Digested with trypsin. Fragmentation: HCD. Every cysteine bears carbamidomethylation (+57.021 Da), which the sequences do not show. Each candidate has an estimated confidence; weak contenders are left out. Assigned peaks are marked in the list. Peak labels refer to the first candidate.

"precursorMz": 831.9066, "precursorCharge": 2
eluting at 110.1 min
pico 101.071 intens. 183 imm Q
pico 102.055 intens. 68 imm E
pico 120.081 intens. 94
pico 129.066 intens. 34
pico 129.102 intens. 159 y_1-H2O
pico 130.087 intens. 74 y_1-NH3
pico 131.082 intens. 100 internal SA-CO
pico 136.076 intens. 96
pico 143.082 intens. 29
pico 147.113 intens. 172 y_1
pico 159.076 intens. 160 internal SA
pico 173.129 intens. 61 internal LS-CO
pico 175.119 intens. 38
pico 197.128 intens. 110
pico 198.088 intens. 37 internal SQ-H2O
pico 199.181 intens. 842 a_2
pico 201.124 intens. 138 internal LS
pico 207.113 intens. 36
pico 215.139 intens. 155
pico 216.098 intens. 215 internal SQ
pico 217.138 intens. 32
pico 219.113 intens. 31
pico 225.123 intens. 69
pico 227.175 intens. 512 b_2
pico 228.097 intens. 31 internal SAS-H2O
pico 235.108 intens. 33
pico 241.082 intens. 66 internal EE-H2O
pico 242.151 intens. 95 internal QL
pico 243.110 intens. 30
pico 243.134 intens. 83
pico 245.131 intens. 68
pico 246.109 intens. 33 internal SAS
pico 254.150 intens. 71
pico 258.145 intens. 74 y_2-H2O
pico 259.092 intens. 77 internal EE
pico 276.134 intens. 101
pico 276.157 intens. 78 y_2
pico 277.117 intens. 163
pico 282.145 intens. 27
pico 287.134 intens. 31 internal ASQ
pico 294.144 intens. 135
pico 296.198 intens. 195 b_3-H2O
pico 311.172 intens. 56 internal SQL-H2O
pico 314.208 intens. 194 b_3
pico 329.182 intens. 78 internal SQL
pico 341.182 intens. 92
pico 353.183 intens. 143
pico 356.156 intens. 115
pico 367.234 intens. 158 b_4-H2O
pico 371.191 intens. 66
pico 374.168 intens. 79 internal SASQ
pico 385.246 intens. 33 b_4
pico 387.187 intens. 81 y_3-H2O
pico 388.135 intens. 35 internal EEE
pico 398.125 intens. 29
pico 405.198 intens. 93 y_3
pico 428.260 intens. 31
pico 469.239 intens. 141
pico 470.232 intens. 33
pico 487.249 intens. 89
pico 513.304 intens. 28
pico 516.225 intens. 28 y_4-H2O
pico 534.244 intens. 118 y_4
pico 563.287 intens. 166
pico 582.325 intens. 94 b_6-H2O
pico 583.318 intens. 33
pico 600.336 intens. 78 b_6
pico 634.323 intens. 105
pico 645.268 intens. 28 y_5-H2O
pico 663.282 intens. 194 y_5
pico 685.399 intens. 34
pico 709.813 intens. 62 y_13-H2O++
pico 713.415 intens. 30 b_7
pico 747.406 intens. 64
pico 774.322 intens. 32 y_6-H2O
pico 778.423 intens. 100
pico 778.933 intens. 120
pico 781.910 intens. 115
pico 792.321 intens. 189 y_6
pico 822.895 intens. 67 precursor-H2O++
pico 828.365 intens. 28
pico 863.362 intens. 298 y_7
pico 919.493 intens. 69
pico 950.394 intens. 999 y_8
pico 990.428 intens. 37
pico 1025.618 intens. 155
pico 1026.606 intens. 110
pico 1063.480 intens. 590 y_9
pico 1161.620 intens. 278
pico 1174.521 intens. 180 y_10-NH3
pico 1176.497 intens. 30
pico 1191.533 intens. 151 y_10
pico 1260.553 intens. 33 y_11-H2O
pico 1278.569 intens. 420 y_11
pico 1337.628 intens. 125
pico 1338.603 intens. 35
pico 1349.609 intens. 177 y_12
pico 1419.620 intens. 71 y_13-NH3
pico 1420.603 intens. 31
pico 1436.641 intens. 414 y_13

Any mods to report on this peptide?
No, there is none to report.

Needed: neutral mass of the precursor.
It is 1661.799 Da, since (m/z − 1.00728) × 2 gives that value.

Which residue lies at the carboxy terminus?
Lysine (K)

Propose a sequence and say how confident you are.
LLSASQLSAEEEEEK, probability 99%

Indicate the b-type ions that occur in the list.
b2, b3, b4, b6 and b7.